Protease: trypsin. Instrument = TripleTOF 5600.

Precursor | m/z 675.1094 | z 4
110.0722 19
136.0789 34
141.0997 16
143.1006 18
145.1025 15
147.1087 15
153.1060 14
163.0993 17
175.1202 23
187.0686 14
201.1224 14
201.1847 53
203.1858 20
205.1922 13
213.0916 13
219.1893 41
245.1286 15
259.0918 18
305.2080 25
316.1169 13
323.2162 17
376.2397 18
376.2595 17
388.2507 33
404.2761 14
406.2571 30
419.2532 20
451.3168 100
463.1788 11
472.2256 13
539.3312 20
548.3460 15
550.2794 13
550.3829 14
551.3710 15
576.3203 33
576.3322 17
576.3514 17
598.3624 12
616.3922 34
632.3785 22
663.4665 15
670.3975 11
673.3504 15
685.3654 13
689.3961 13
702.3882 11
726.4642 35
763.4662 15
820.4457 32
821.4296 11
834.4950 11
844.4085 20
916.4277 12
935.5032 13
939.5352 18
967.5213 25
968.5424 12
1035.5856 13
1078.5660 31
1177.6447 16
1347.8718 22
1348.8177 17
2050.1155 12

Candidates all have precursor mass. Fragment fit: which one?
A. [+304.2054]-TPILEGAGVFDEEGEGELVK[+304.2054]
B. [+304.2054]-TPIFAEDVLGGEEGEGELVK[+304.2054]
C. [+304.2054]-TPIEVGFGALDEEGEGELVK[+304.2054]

B fits best. Tally of matched b and y ions: 6 for A, 10 for B and 6 for C.

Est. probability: 0.99
Identified fragments: 451.3168: y1; 550.3829: y2; 663.4665: y3; 1035.5856: y7; 406.2571: b1; 616.3922: b3; 763.4662: b4; 834.4950: b5; 1078.5660: b7; 1177.6447: b8; 388.2507: y4-NH3++; 463.1788: internal FAED; 305.2080: whole tag